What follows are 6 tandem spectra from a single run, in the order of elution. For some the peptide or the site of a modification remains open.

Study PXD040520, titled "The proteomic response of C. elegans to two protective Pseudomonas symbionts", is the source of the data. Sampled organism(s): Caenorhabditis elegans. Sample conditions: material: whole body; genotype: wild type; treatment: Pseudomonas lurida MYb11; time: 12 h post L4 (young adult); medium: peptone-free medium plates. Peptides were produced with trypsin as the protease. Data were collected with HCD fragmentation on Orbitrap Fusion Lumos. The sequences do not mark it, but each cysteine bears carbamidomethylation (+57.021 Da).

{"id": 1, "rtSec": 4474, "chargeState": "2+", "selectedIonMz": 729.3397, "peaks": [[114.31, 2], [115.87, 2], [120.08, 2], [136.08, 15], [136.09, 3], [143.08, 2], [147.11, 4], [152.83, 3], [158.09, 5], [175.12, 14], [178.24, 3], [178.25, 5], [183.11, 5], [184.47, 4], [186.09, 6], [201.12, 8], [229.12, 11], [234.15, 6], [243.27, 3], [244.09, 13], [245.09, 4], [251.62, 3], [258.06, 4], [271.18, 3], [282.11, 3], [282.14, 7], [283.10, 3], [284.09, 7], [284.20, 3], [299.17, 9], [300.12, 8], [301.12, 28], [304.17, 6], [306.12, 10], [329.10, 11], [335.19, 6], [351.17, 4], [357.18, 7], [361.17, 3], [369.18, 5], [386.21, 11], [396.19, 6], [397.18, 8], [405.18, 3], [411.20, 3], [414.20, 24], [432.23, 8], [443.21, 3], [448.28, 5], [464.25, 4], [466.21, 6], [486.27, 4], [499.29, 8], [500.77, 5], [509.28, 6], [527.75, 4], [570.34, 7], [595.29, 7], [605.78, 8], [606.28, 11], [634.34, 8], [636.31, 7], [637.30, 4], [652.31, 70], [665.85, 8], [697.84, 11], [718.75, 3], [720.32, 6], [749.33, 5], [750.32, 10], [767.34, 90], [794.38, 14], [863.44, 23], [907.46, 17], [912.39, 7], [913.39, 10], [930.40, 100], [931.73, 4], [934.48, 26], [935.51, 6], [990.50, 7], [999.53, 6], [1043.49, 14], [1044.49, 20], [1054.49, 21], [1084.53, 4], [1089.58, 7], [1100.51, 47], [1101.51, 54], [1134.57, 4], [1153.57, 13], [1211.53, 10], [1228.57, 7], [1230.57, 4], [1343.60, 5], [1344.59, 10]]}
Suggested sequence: no reliable match

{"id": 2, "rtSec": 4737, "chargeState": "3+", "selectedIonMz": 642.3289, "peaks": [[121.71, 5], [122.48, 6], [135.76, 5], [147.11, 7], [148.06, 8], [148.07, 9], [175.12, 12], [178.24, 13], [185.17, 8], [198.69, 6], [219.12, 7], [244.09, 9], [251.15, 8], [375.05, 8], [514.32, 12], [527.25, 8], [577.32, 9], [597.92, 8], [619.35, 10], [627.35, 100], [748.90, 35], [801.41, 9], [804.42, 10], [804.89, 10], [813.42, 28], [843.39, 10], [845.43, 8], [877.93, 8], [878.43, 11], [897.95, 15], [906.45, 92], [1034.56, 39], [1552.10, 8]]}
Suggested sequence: IGEENEPELTGQSIRPR
Certainty: 90%
Not ruled out: -
Precursor error: -0.1 ppm
Residues the ladder does not order: N5-E6, P7-P16
Interpreted peaks: 627.35 [y11++], 906.45 [y16++], 748.90 [y13++], 813.42 [y14++], 897.95 [y16-NH3++], 175.12 [y1], 878.43 [y15++ iso1], 804.42 [y14-H2O++], 244.09 [internal-EN], 877.93 [y15++]

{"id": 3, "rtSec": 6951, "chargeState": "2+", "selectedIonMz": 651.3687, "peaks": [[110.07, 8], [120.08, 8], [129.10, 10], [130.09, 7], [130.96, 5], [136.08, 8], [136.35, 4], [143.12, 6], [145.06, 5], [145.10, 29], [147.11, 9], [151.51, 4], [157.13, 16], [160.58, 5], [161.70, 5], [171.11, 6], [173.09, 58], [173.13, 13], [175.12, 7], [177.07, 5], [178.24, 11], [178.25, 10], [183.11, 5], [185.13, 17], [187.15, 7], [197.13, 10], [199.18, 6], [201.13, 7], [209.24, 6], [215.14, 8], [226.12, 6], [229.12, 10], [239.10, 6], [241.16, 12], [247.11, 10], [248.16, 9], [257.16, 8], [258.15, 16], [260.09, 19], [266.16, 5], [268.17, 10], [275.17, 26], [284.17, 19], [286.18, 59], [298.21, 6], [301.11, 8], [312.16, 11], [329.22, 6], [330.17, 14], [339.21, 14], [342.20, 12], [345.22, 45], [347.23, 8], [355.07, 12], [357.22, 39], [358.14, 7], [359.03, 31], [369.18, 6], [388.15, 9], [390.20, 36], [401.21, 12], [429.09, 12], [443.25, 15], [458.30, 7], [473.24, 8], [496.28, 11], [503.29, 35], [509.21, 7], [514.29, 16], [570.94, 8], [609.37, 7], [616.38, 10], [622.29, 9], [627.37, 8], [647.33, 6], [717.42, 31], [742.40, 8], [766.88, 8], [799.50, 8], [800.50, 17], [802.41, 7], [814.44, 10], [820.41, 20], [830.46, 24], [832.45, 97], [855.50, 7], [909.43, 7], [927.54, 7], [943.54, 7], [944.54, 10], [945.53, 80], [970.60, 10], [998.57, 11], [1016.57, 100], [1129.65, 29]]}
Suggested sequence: unidentified

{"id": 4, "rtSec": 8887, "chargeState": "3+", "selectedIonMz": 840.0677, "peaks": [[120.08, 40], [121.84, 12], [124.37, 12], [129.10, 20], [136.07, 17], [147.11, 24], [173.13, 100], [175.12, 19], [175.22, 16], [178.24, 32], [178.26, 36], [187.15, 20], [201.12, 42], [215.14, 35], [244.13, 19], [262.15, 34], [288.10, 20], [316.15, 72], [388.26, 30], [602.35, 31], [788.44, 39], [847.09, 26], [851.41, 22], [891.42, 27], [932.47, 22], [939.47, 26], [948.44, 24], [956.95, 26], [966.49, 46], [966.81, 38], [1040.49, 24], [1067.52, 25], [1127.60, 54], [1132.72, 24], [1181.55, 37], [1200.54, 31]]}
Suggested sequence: no confident match

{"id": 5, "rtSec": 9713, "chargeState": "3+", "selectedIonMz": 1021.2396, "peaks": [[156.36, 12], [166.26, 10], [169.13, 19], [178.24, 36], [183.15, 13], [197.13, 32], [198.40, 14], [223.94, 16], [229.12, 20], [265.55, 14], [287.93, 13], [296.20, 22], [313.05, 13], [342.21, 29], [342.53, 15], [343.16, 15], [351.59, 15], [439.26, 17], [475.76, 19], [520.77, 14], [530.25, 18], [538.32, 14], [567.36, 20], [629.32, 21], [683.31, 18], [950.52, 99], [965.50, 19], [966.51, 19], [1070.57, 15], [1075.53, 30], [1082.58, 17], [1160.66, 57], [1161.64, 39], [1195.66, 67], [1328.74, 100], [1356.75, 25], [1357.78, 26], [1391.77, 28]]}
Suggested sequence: unassigned

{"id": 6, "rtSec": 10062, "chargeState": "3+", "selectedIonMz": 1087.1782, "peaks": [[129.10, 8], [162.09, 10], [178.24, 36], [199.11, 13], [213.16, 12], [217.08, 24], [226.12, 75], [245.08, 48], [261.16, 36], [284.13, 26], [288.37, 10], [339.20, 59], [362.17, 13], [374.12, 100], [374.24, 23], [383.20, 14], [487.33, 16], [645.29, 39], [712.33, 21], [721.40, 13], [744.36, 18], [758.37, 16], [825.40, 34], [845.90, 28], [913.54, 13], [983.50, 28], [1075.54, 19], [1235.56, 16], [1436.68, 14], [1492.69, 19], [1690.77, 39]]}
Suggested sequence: no peptide assigned
Some peaks fit a peptide that may have been co-isolated: DEEIPQIPDAVFDVPTGAECDDMNLLLNK/3 at m/z 1086.84, with 245.08 [b2], 261.16 [y2], 374.12 [b3], 374.24 [y3], 487.33 [y4], 825.40 [b7], 1075.54 [y9], 1690.77 [y15]